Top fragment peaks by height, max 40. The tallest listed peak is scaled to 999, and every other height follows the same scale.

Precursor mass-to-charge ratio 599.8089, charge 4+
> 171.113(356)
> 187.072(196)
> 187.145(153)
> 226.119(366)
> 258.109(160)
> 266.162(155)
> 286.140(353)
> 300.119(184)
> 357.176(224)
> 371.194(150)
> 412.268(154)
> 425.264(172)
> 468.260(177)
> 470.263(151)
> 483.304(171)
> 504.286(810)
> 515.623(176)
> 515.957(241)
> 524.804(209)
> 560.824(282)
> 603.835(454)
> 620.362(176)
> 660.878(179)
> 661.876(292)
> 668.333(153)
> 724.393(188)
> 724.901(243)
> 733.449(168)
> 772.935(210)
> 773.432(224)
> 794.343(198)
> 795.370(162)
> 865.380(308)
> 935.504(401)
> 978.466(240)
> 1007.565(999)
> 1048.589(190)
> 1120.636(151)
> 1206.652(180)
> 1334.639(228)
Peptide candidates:
- GSAPSDMLDSLTTIPELKDHLR - 60%
Precursor neutral mass: 2395.206 Da
Assigned peaks: 425.264 = y3 | 1007.565 = y8 | 504.286 = y8^2 | 1120.636 = y9 | 560.824 = y9^2 | 661.876 = y11^2 | 300.119 = internal-PSD

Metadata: Source organism: Mus musculus. The digesting enzyme was trypsin. Mass spectrometer Orbitrap Exploris 480, fragmentation HCD.